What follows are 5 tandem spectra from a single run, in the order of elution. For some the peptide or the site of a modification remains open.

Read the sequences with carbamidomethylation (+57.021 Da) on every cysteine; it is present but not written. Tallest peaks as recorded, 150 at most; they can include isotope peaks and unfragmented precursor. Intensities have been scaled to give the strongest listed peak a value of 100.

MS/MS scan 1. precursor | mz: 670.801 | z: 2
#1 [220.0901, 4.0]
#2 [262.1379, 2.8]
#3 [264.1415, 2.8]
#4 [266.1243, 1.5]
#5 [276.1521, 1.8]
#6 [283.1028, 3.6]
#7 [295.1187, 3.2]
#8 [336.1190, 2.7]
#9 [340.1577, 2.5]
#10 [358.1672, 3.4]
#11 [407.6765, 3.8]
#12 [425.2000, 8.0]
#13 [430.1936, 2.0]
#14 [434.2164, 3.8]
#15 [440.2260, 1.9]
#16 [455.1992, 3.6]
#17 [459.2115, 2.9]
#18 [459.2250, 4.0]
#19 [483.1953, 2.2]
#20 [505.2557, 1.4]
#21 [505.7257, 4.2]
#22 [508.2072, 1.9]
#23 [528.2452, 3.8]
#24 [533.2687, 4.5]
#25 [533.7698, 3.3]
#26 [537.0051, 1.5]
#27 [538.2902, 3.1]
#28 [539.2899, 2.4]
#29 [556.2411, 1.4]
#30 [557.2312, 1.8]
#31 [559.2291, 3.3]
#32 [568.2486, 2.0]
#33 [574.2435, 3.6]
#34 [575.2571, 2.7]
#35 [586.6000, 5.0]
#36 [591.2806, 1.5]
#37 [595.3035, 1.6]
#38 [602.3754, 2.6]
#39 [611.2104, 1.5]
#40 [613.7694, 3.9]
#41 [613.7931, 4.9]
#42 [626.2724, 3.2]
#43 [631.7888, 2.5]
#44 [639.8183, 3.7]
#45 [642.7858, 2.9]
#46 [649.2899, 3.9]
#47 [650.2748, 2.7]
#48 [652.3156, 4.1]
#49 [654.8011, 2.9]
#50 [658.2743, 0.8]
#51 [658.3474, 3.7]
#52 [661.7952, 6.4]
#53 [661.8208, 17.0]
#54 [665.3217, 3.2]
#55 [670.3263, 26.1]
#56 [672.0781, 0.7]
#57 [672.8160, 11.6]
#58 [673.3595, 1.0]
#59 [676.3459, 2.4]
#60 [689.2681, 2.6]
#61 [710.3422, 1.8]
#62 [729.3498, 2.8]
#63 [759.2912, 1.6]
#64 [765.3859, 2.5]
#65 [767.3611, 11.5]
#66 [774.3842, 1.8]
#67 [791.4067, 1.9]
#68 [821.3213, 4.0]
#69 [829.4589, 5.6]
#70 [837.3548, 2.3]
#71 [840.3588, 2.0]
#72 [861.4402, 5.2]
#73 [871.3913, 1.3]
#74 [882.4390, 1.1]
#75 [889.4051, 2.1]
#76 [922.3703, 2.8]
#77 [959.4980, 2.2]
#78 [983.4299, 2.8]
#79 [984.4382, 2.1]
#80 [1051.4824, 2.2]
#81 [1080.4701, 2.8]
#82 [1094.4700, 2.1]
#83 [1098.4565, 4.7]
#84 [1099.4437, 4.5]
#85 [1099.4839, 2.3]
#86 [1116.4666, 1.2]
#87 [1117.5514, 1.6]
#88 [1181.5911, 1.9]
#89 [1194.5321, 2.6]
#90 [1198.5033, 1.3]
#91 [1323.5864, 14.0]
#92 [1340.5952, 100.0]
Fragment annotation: 262.1379 = y2; 340.1577 = b4-H2O; 358.1672 = b4; 425.2000 = y3; 459.2250 = b5; 538.2902 = y4; 556.2411 = b6-H2O; 557.2312 = b6-NH3; 574.2435 = b6; 595.3035 = y5; 613.7694 = y11++; 661.7952 = p-H2O++; 710.3422 = y6; 767.3611 = y7; 983.4299 = y9; 984.4382 = y9 M+1; 1098.4565 = y10; 1340.5952 = p
Match: GGKDTDGDGIYDK
Confidence: 0.99

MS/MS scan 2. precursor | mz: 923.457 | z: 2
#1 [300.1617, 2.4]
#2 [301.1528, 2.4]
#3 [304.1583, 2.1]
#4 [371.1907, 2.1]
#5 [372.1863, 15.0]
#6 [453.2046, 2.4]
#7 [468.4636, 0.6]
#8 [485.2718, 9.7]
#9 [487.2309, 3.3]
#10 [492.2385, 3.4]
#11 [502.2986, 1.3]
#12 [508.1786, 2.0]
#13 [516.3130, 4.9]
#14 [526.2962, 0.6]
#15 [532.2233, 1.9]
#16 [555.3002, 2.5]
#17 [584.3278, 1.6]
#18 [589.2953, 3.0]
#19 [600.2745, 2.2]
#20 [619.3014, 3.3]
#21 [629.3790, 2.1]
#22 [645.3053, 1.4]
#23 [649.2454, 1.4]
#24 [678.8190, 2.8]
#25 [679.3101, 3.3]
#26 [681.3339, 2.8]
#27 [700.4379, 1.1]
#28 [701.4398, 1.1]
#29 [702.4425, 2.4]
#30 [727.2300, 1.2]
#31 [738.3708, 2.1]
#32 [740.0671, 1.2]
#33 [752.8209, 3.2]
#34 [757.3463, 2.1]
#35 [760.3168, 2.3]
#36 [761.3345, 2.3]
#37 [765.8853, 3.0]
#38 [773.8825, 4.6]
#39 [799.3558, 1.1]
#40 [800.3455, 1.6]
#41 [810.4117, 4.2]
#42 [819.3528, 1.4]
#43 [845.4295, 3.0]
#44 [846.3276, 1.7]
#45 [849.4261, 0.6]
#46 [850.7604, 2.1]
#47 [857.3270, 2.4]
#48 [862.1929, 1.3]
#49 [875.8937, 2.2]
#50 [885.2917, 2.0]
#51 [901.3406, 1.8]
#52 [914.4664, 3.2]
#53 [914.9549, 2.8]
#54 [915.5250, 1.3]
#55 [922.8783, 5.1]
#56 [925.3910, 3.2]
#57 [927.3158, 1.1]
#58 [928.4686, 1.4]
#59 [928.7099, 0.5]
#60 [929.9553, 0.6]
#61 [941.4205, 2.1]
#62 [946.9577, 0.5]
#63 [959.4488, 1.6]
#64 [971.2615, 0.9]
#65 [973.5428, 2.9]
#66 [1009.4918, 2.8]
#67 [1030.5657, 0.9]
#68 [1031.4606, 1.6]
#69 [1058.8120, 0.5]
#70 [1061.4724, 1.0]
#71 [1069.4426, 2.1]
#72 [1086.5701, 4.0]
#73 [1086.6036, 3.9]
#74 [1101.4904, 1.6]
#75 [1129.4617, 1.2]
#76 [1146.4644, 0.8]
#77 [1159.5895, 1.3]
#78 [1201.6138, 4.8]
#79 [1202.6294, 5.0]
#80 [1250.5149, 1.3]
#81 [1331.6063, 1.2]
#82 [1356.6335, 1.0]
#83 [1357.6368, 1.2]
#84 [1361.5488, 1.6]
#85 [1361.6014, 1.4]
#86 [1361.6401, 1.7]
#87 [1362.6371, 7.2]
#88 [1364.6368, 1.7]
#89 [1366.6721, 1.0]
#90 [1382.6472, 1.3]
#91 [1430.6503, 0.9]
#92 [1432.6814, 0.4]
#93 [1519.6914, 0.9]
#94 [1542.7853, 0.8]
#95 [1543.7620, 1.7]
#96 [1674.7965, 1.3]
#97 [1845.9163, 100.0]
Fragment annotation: 301.1528 = b4; 304.1583 = y2; 372.1863 = b5; 485.2718 = b6; 516.3130 = y4; 645.3053 = b7; 681.3339 = y14++; 700.4379 = y6; 760.3168 = b8; 799.3558 = b9-H2O; 914.4664 = p-H2O++; 914.9549 = p-NH3++; 915.5250 = y9; 1086.6036 = y12; 1129.4617 = b14-NH3; 1146.4644 = b14; 1201.6138 = y13; 1361.6401 = y14; 1542.7853 = b18; 1845.9163 = p
Match: TGAAAICN[Deamidated]GGGGASAIVIER
Confidence: 0.90

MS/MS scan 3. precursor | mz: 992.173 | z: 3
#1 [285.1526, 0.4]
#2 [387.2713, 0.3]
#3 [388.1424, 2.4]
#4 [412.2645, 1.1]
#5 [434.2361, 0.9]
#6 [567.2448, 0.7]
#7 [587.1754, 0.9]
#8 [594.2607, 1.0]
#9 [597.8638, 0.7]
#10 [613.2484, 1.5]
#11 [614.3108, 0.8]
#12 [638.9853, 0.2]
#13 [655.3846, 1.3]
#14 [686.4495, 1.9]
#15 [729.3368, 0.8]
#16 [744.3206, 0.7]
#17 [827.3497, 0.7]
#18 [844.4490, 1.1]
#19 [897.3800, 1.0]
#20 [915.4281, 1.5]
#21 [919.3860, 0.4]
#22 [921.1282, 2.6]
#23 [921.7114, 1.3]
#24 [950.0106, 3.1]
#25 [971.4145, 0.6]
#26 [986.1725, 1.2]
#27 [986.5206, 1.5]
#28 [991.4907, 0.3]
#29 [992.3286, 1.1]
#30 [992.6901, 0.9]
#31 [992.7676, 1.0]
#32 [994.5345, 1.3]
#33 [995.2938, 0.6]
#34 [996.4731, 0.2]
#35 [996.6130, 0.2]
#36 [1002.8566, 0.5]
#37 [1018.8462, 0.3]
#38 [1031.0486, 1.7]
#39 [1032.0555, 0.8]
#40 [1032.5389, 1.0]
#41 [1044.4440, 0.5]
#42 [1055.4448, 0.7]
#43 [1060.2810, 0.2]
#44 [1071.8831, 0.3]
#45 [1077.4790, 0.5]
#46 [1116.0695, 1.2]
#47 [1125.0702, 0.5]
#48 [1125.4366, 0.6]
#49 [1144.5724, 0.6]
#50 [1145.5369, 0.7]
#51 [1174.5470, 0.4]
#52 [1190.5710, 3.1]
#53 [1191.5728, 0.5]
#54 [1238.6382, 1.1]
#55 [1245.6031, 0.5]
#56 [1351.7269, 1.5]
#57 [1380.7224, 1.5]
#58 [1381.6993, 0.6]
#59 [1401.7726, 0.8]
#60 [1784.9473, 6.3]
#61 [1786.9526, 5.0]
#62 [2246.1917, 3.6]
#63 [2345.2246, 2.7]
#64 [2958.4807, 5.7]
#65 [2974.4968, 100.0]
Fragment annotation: 387.2713 = y3; 412.2645 = y7++; 613.2484 = b6-NH3; 686.4495 = y6; 729.3368 = b7; 844.4490 = y15++; 897.3800 = b9-NH3; 986.1725 = p-H2O+++; 1031.0486 = y18++; 1077.4790 = b10; 1190.5710 = b11; 1191.5728 = b11 M+1; 1784.9473 = y16; 2246.1917 = y20; 2345.2246 = y21; 2974.4968 = p
Match: LTN[Deamidated]GNEVNAYIPGEGHNLQEHSIVLVR
Confidence: 0.75
Competing matches: LTNGN[Deamidated]EVNAYIPGEGHNLQEHSIVLVR, 0.05

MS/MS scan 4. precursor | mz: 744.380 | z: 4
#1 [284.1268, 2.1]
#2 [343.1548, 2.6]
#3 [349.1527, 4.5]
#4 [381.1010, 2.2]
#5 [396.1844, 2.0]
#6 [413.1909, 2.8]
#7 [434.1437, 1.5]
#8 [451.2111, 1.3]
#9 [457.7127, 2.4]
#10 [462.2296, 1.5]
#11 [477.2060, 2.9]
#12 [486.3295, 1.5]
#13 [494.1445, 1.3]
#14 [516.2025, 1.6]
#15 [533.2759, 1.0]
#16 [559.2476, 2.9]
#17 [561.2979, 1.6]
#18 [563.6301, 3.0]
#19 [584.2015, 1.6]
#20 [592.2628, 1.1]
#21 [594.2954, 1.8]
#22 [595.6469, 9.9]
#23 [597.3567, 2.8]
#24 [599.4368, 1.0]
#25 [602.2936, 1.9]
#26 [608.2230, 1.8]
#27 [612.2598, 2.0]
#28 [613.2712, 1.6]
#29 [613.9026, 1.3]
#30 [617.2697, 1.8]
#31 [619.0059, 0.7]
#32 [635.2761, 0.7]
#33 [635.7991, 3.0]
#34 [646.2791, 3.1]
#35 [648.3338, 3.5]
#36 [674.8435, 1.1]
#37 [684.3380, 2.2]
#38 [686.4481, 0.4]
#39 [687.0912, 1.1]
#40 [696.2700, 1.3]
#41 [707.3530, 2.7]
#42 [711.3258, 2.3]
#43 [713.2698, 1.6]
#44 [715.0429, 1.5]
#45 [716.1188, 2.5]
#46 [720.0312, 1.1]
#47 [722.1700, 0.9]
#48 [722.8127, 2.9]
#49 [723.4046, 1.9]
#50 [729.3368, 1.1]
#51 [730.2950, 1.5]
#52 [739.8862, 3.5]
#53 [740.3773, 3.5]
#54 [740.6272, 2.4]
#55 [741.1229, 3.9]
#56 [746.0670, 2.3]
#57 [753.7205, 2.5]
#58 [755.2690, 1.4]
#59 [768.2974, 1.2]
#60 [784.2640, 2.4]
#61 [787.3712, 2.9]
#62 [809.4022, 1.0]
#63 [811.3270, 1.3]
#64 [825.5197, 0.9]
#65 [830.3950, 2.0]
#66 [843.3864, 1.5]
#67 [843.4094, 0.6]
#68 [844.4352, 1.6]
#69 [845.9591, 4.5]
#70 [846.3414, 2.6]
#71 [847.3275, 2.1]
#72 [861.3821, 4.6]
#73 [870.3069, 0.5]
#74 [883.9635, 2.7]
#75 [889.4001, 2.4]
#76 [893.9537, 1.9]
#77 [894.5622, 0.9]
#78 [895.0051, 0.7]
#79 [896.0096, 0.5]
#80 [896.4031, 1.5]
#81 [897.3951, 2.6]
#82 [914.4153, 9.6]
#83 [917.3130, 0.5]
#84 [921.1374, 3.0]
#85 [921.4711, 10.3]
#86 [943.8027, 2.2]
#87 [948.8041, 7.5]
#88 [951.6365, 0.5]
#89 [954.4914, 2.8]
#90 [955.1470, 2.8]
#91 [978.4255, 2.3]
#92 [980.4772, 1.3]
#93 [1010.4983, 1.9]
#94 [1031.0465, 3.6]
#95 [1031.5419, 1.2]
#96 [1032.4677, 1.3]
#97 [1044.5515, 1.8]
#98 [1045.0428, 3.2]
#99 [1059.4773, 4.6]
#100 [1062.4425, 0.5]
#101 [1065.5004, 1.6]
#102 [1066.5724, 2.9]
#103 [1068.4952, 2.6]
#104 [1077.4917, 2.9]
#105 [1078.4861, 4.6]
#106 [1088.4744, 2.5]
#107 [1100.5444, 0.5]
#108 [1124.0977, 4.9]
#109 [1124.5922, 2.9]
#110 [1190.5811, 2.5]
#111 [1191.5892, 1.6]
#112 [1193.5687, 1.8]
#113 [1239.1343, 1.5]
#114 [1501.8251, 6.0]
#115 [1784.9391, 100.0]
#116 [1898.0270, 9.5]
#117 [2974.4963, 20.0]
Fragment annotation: 284.1268 = int. PGE; 349.1527 = int. NAY; 595.6469 = y16+++; 597.3567 = y10++; 612.2598 = b6-H2O; 686.4481 = y6; 711.3258 = b7-H2O; 729.3368 = b7; 739.8862 = p-H2O++++; 830.3950 = b23+++; 843.3864 = b8; 844.4352 = y15++; 883.9635 = y16-H2O++; 896.4031 = b9-H2O; 897.3951 = b9-NH3; 914.4153 = b9; 954.4914 = y26+++; 1031.0465 = y18++; 1031.5419 = y18++ M+1; 1059.4773 = b10-H2O; 1066.5724 = y19++; 1077.4917 = b10; 1190.5811 = b11; 1191.5892 = b11 M+1; 1501.8251 = y13; 1784.9391 = y16; 1898.0270 = y17; 2974.4963 = p
Match: LTN[Deamidated]GNEVNAYIPGEGHNLQEHSIVLVR
Confidence: 0.65
Competing matches: LTNGN[Deamidated]EVNAYIPGEGHNLQEHSIVLVR, 0.15

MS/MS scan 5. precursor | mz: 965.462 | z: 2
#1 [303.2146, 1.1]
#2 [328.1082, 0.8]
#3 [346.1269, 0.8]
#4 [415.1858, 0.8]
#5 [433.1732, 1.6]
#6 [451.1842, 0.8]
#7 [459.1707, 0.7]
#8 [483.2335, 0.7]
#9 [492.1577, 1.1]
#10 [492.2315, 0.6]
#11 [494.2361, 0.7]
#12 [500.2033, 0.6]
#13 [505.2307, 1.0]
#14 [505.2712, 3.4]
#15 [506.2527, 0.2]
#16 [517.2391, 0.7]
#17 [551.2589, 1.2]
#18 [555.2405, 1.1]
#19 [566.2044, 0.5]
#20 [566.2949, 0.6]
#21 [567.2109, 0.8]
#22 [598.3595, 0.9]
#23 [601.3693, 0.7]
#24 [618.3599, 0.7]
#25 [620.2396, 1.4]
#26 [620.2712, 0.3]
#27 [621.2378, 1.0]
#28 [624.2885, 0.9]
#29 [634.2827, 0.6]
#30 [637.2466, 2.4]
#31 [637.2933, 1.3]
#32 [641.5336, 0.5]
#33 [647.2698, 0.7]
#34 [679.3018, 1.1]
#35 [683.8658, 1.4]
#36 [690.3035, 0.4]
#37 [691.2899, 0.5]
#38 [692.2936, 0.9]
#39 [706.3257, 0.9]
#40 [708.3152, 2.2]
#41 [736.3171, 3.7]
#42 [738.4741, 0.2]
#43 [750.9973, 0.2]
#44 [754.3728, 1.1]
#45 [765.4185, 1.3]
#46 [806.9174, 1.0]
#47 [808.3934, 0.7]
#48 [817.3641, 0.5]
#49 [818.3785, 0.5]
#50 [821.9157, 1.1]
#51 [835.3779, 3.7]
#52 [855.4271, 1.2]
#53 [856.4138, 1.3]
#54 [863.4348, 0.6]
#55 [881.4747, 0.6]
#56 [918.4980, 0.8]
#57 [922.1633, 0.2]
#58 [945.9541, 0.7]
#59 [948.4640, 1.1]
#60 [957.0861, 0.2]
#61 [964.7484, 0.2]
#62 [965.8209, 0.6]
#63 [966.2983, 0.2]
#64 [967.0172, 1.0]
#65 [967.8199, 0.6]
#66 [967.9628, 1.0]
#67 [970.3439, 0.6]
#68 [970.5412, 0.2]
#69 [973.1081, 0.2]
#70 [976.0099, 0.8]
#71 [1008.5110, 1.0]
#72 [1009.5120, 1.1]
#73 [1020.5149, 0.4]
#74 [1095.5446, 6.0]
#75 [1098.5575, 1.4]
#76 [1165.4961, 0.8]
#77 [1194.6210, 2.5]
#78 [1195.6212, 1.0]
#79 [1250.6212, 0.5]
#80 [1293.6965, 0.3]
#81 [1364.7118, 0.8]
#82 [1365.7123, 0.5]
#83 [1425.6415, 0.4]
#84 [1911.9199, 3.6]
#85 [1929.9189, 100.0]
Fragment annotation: 303.2146 = y2; 433.1732 = b4-H2O; 451.1842 = b4; 505.2712 = y4; 566.2044 = b5; 618.3599 = y5; 637.2466 = b6; 736.3171 = b7; 765.4185 = y6; 817.3641 = b8-H2O; 835.3779 = b8; 855.4271 = y15++; 863.4348 = y7-NH3; 1008.5110 = y8; 1009.5120 = y8 M+1; 1095.5446 = y9; 1165.4961 = b11; 1194.6210 = y10; 1195.6212 = y10 M+1; 1293.6965 = y11; 1364.7118 = y12; 1365.7123 = y12 M+1; 1425.6415 = b13; 1929.9189 = p
Match: GYTEDAVVSQDFISDKR
Confidence: 0.90

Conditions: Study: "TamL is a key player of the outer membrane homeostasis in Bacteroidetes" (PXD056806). Origin (species): Flavobacterium johnsoniae. The digestion used trypsin. Source instrument: timsTOF Pro.